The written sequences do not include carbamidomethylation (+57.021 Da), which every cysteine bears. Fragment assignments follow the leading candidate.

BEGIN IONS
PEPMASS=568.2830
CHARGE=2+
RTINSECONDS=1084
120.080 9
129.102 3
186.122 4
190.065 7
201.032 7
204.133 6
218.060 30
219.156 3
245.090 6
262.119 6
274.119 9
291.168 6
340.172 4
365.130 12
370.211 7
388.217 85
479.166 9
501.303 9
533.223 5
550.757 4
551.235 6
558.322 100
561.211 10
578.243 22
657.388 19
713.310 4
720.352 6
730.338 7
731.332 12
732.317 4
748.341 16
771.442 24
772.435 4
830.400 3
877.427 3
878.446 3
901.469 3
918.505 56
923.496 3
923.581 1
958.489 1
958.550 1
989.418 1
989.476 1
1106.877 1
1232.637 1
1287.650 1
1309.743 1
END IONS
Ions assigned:
120.080: imm(F)
129.102: y1-H2O+
186.122: y2-H2O+
190.065: a2+
204.133: y2+
218.060: b2+
262.119: int. FN
291.168: y3+
365.130: b3+
370.211: y4-H2O+
388.217: y4+
479.166: b4+
501.303: y5+
558.322: y6+
561.211: b5-NH3+
578.243: b5+
657.388: y7+
720.352: a7+
730.338: b7-H2O+
731.332: b7-NH3+
748.341: b7+
771.442: y8+
901.469: y9-NH3+
918.505: y9+
ID: GCFNVGLPSGK
Probability correct: 99%
PTMs: only the fixed ones | Chemical formula: C49H78N14O15S | Bond coverage: 8 of 10 | Residues the ladder does not order: G1-C2, G10-K11

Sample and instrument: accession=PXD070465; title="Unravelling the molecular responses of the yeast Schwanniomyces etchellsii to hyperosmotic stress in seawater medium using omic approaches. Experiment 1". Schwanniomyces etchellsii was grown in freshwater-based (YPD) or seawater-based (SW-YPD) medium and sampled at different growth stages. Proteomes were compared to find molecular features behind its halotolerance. The proteins had been digested by trypsin. Measured on TripleTOF 6600+.